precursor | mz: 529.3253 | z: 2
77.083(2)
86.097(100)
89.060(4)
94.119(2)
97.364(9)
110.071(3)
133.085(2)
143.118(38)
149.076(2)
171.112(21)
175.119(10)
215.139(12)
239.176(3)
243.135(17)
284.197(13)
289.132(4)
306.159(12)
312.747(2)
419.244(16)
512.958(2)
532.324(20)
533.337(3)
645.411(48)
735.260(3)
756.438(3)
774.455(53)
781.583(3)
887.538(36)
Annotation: 175.119 -> y1 +R; 306.159 -> y2 +M; 419.244 -> y3 +I; 532.324 -> y4 +L; 645.411 -> y5 +L; 774.455 -> y6 +E; 887.538 -> y7 +L; 171.112 -> b2 +GL; 284.197 -> b3 +L; 289.132 -> y2-17; 756.438 -> y6-18; 143.118 -> a2; 215.139 -> int(LE-28); 243.135 -> int(LE); 86.097 -> imm L/I
Proposed peptide: GLLELLIMR
Confidence: very high
Error: -0.5 ppm | Matched intensity: 91% | Backbone bonds with an ion: 7 of 8 | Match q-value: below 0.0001 | Neutral mass: 1056.636 Da | Order taken from the database: G1-L2

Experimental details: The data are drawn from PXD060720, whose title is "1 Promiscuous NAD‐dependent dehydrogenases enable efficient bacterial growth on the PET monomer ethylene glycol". Material from Paracoccus denitrificans SD1 was analysed. The sample: material: cells. The protease used was trypsin. The mass spectrometer used was Orbitrap Exploris 480, with HCD as the fragmentation method.